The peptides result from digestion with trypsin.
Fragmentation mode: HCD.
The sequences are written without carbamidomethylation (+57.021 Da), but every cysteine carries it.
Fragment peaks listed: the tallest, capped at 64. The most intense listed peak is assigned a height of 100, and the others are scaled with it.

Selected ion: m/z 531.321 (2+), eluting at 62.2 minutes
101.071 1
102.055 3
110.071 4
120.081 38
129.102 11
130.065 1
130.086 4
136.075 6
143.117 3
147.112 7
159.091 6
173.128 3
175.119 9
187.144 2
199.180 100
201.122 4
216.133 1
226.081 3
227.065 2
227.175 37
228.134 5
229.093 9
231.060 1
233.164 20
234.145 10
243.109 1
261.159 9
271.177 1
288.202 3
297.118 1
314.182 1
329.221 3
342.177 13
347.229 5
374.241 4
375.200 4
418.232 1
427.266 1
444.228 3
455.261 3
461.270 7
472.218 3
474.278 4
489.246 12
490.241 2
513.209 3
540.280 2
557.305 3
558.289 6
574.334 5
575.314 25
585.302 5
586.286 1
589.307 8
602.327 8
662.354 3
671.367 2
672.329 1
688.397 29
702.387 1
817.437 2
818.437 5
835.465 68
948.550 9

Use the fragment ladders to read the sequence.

A precursor at m/z 531.321 with charge 2+ means a neutral mass of 1060.627 Da.

y series, C-terminal end first, starting from the mass of water plus a proton (19.018):
y1 147.112: +128.094 = K
y2 234.145: +87.033 = S
y3 347.229: +113.084 = L/I
y4 461.270: +114.041 = N
y5 575.314: +114.044 = N
y6 688.397: +113.083 = L/I
y7 835.465: +147.068 = F
y8 948.550: +113.085 = L/I
From the final y ion to the full peptide (MH+): 113.08 = L/I

b series from the N-terminal end, starting value H+ (1.007):
b2 227.175: +226.168 = perhaps L/I + L/I
b3 374.241: +147.066 = F

The match is the peptide LLFLNNISK. Its calculated mass is 1060.628 Da. The steps do not tell L from I, so the letters chosen there are not shown by the ladders.

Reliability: 99%
Explained peaks:
* 147.11 = y1
* 234.15 = y2
* 347.23 = y3
* 461.27 = y4
* 575.31 = y5
* 688.40 = y6
* 835.47 = y7
* 418.23 = y7^2
* 948.55 = y8
* 227.18 = b2
* 374.24 = b3
* 129.10 = y1-H2O
* 130.09 = y1-NH3
* 216.13 = y2-H2O
* 329.22 = y3-H2O
* 557.31 = y5-H2O
* 558.29 = y5-NH3
* 671.37 = y6-NH3
* 818.44 = y7-NH3
* 199.18 = a2
* 173.13 = int(IS-CO)
* 201.12 = int(IS)
* 228.13 = int(LN)
* 229.09 = int(NN)
* 233.16 = int(LF-CO)
* 261.16 = int(LF)
* 342.18 = int(LNN)
* 375.20 = int(FLN)
* 455.26 = int(LNNI)
* 489.25 = int(FLNN)
* 120.08 = F immonium